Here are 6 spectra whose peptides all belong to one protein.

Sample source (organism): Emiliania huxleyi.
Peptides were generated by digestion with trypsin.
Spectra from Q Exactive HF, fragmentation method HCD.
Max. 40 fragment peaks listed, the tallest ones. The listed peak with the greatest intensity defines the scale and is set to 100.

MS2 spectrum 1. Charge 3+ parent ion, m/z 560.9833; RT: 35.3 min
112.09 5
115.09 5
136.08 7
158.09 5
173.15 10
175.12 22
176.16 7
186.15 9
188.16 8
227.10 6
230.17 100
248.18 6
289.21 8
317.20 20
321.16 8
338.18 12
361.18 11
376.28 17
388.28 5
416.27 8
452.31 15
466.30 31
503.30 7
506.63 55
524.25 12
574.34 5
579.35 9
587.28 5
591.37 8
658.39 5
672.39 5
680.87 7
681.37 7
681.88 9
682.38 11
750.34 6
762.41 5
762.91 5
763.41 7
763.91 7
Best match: (+229.16)-SVSAK(+229.16)PEGERY, 99%
Ion assignments: y2 (338.18), y4 (524.25), y6 (750.34), b1 (317.20), b2 (416.27), b3 (503.30), b4 (574.34), b5²⁺ (466.30), b7²⁺ (579.35), b9²⁺ (672.39), y2-NH3 (321.16), a1 (289.21), a2 (388.28), immonium R-NH3 (112.09), immonium Y (136.08), cleaved tag (230.17)

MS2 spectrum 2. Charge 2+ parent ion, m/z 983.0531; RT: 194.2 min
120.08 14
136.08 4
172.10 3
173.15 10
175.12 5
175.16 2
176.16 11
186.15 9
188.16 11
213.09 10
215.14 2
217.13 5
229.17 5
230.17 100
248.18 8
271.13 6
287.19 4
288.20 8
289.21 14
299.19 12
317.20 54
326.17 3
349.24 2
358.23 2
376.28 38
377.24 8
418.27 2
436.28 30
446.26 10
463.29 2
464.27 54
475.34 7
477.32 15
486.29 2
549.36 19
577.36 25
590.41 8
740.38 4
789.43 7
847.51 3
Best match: (+229.16)-SFLPDLTDEQITK(+229.16), 99%
Ion assignments: y1 (376.28), y2 (477.32), y3 (590.41), y5 (847.51), b1 (317.20), b2 (464.27), b3 (577.36), b5 (789.43), b2-H2O (446.26), a1 (289.21), a2 (436.28), a3 (549.36), internal PD (213.09), internal LT (215.14), internal LPD (326.17), immonium F (120.08), cleaved tag (230.17)

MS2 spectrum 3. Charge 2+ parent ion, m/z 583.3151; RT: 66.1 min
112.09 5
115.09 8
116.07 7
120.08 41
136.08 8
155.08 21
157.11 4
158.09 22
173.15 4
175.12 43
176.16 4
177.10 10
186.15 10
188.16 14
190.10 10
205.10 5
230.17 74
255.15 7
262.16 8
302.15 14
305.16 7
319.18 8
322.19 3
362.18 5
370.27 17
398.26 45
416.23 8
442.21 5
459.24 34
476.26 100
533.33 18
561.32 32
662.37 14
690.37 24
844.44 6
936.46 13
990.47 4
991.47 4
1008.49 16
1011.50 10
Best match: (+229.16)-PAYEPGFR, 98%
Ion assignments: y1 (175.12), y2 (322.19), y4 (476.26), b2 (398.26), b3 (561.32), b4 (690.37), b6 (844.44), y1-H2O (157.11), y1-NH3 (158.09), y2-NH3 (305.16), y3-NH3 (362.18), y4-NH3 (459.24), a2 (370.27), a3 (533.33), a4 (662.37), internal PG (155.08), internal GF-CO (177.10), internal GF (205.10), internal PGF (302.15), immonium R-NH3 (112.09), immonium F (120.08), immonium Y (136.08), cleaved tag (230.17)

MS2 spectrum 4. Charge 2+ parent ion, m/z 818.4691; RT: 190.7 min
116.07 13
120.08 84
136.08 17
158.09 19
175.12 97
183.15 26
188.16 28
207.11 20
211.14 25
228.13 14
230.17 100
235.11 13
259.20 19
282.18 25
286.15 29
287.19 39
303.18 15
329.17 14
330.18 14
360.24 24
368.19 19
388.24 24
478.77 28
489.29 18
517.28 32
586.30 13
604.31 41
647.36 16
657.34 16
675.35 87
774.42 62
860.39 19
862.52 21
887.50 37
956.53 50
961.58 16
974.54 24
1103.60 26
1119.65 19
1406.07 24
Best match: (+229.16)-GTESAVLSFIVQR, 99%
Ion assignments: y1 (175.12), y2 (303.18), y7 (862.52), y8 (961.58), y10 (1119.65), b1 (287.19), b2 (388.24), b3 (517.28), b4 (604.31), b5 (675.35), b6 (774.42), b7 (887.50), b8 (974.54), y1-NH3 (158.09), y2-NH3 (286.15), b4-H2O (586.30), b5-H2O (657.34), b8-H2O (956.53), b9-H2O (1103.60), a1 (259.20), a2 (360.24), a3 (489.29), a5 (647.36), internal SF-CO (207.11), internal VQ (228.13), internal SF (235.11), immonium F (120.08), cleaved tag (230.17)

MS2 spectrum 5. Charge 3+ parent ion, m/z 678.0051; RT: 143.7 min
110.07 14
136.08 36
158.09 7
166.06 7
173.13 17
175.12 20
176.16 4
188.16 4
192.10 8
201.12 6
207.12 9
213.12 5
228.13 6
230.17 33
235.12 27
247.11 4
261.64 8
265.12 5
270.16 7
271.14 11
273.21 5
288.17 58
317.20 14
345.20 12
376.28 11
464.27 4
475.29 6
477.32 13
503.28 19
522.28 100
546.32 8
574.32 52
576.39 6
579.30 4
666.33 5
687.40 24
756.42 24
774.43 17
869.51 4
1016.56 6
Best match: (+229.16)-SWALSIEYTDDPHP(+15.99)R, 90%
Ion assignments: y1 (175.12), y2 (288.17), y3²⁺ (213.12), y4 (522.28), y4²⁺ (261.64), b1 (317.20), b2 (503.28), b3 (574.32), b4 (687.40), b5 (774.43), b7 (1016.56), y1-NH3 (158.09), y2-H2O (270.16), y2-NH3 (271.14), y2-NH3²⁺ (136.08), b5-H2O (756.42), b6-H2O (869.51), a2 (475.29), a3 (546.32), internal LS-CO (173.13), internal LS (201.12), internal PH-CO (207.12), internal PH (235.12), internal YT-H2O (247.11), internal YT (265.12), immonium H (110.07), cleaved tag (230.17)

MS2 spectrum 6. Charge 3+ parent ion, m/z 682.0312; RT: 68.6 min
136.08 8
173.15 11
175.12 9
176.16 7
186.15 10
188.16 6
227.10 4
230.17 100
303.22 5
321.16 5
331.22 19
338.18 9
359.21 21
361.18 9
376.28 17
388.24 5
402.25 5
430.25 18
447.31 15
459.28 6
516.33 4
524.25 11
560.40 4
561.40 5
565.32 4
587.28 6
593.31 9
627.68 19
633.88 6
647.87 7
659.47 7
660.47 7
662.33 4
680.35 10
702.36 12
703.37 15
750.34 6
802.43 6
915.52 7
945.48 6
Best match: (+229.16)-EAYSVSAK(+229.16)PEGERY, 99%
Ion assignments: y2 (338.18), y4 (524.25), y6 (750.34), b1 (359.21), b2 (430.25), b3 (593.31), b4 (680.35), b8²⁺ (647.87), y2-NH3 (321.16), b4-H2O (662.33), a1 (331.22), a2 (402.25), a3 (565.32), internal SAK(+229.16) (516.33), immonium Y (136.08), cleaved tag (230.17)

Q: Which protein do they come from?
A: Multifunctional fusion protein (rbcS, Q4G3F3).

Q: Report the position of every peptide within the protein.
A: SFLPDLTDEQITK (9-21), SWALSIEYTDDPHPR (30-44), GTESAVLSFIVQR (90-102), PAYEPGFR (103-110), EAYSVSAKPEGERY (126-139), SVSAKPEGERY (129-139).

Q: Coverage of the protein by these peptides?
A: That is 63 of 139 residues, so 45%.